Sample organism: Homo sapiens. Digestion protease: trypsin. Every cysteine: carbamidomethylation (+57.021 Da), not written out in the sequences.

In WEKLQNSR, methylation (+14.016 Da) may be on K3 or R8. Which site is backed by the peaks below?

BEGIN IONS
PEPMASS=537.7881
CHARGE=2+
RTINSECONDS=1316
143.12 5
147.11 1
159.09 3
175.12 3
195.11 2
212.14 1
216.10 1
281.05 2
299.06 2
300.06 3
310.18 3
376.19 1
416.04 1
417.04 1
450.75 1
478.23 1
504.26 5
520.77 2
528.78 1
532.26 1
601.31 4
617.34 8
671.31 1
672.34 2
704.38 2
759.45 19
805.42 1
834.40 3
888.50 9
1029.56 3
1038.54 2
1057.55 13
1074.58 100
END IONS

Ion(s) y1 at 175.12, y4 at 504.26 and y5 at 617.34: match for K3, no match for R8. The answer is K3, corresponding to WEK[Methyl]LQNSR.

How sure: 90%
Marked peaks:
175.12,y1
376.19,y3
504.26,y4
617.34,y5
759.45,y6
888.50,y7
528.78,p-H2O++
1074.58,p
159.09,imm(W)